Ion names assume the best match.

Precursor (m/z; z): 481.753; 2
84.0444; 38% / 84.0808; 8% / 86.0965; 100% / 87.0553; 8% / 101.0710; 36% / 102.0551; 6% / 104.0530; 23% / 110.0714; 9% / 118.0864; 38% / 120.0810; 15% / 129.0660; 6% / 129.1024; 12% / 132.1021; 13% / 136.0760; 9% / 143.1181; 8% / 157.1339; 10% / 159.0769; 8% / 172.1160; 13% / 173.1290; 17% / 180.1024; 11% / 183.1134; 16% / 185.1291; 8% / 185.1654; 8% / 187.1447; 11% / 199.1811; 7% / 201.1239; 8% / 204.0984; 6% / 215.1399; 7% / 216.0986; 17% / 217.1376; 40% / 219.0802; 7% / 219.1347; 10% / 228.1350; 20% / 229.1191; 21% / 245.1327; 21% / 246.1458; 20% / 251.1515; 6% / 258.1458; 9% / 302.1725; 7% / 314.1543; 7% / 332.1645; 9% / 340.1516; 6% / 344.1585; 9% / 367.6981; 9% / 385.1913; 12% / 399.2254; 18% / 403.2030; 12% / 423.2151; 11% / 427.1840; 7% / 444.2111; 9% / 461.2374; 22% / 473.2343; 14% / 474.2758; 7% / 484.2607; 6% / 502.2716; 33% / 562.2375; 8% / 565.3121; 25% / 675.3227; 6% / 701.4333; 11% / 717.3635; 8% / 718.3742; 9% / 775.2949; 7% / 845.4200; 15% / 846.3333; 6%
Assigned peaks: 84.0444 = imm Q-NH3; 86.0965 = imm L/I; 101.0710 = imm Q; 104.0530 = imm M; 118.0864 = y1; 159.0769 = internal SA; 173.1290 = internal LS-CO; 183.1134 = internal LS-H2O; 201.1239 = internal LS; 216.0986 = internal SQ; 217.1376 = a2; 228.1350 = y2-H2O; 229.1191 = y2-NH3; 245.1327 = b2; 246.1458 = y2; 258.1458 = internal SAV; 314.1543 = b3-H2O; 332.1645 = b3; 344.1585 = internal SQQ; 385.1913 = b4-H2O; 403.2030 = b4; 444.2111 = y4-NH3; 461.2374 = y4; 474.2758 = a5; 484.2607 = b5-H2O; 502.2716 = b5; 717.3635 = b7; 718.3742 = y7; 845.4200 = b8
Rank 1: MLSAVSQQV (secure, 99%)
Modifications: none; Monoisotopic mass: 961.4903 Da; Matched intensity: 64%; Cleavages seen: 6 of 8; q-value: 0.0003; Protein: Cytoplasmic dynein 1 heavy chain 1 (DYNC1H1, Q14204); Protein positions: 1967-1975; Measured neutral mass: 961.491 Da; Order taken from the database: M1-L2, S6-Q7

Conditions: The sample comes from Homo sapiens. Conditions of this sample: run type: fraction series; strain: SK-N-MC expressing HLA-A*02:01; material: cells; health: Ewing sarcoma; treatment: interferon gamma; dose: 100 IU/mL; time: 24 h; extract: HLA class I peptides (bb7.2 immunoprecipitation); fraction: 4. Digestion: none; peptides measured without protease treatment. The fragmentation method was HCD, and the measurements were made on Orbitrap Fusion.